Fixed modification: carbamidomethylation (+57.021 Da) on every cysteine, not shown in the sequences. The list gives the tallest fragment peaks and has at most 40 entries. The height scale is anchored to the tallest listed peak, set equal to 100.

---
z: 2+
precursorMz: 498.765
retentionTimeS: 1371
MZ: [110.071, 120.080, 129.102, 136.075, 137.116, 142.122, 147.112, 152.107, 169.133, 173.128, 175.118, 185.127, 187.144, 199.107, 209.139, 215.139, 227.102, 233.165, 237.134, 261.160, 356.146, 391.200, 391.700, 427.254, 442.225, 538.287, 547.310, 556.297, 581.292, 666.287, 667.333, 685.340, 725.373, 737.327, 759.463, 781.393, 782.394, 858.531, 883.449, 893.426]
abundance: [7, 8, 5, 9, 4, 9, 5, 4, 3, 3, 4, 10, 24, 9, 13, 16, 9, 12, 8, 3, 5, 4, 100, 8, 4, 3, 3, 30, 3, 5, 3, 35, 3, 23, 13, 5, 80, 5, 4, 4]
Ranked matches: {"LTPEEIER(+10)": 0.99}
Modifications: a heavy SILAC label on R8; Formula: C36[13C]6H71N7[15N]4O16; Monoisotopic mass: 995.5163 Da; Matched intensity: 67%; Cleavages seen: 6 of 7; Precursor neutral mass: 995.515 Da
Fragment ions: y1 +R(+10) (185.13), y3 +IE (427.25), y4 +E (556.30), y5 +E (685.34), y6 +P (782.39), y6++ (391.70), y7 +T (883.45), y7++ (442.23), b2 +LT (215.14), y4-H2O (538.29), y5-H2O (667.33), a2 (187.14), internal-TP (199.11), internal-PE (227.10), internal-PEE (356.15)

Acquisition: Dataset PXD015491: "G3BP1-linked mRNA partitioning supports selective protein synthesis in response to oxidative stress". The sample was sourced from Homo sapiens. Recorded for this sample: strain: PC-3; material: cells; extract: streptavidin pull-down of APEX-biotinylated proteins; silac mix: light empty-vector APEX control and heavy APEX-G3BP1. Protease: trypsin. The fragmentation method was HCD, and the measurements were made on Orbitrap Fusion Lumos.